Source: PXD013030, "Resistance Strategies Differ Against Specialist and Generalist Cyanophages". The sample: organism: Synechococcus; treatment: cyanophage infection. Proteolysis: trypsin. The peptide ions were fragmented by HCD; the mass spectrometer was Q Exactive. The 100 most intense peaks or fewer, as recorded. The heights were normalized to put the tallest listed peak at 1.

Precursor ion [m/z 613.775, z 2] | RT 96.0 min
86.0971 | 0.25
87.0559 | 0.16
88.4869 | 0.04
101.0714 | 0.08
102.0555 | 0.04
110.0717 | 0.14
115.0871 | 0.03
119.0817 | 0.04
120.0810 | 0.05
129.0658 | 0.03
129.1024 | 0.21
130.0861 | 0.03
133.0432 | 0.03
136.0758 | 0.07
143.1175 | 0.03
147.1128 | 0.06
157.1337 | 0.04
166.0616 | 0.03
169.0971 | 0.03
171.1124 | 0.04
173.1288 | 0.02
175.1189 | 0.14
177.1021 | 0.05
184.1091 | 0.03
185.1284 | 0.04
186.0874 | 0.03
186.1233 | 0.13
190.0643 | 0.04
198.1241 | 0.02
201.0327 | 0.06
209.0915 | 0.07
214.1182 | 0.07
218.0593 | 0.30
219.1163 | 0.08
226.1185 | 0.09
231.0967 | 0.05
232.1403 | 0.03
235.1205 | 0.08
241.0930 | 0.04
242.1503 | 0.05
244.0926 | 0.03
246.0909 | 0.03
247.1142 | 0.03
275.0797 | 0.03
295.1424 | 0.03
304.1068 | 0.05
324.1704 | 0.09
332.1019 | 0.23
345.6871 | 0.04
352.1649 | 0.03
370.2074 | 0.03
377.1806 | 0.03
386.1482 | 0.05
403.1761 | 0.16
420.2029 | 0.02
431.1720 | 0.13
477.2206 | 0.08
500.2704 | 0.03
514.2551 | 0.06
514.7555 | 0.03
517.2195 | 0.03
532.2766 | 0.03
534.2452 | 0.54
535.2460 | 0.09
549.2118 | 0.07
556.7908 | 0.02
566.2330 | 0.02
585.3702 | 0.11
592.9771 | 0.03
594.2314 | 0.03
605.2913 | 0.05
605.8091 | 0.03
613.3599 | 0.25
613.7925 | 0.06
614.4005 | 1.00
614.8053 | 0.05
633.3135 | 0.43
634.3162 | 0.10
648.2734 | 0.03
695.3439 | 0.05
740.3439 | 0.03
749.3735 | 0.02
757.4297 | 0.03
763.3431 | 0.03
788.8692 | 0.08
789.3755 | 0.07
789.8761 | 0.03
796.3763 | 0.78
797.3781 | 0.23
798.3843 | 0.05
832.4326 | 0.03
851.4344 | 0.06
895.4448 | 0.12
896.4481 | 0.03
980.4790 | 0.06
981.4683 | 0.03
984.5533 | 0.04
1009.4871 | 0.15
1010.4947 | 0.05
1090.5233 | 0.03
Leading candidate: GC(cam)NVYVGGGMGR [confident, 99%]
Modifications: carbamidomethylation on C2
Chemical formula: C49H79N17O16S2
Explained intensity: 48%
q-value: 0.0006
Neutral mass: 1225.535 Da
Order not shown by the fragments: G1-C2, G9-M10
Explained peaks: y(8) at 796.3763; y(6) at 534.2452; y(7) at 633.3135; b(2) at 218.0593; y(8) iso1 at 797.3781; b(3) at 332.1019; y(4)-NH3 at 403.1761; imm(N) at 87.0559; y(10) at 1009.4871; y(1) at 175.1189; b(4) at 431.1720; internal NV-CO at 186.1233; y(9) at 895.4448; y(7) iso1 at 634.3162; y(6) iso1 at 535.2460; y(5) at 477.2206; imm(Y) at 136.0758; internal NV at 214.1182; y(10) iso1 at 1010.4947; a(3) at 304.1068; y(8) iso2 at 798.3843; a(2) at 190.0643; internal GGM at 246.0909; y(9) iso1 at 896.4481; b(5) at 594.2314; y(2) at 232.1403; y(6)-NH3 at 517.2195; imm(C(cam)) at 133.0432; internal C(cam)N at 275.0797; internal NVY at 377.1806; y(4) at 420.2029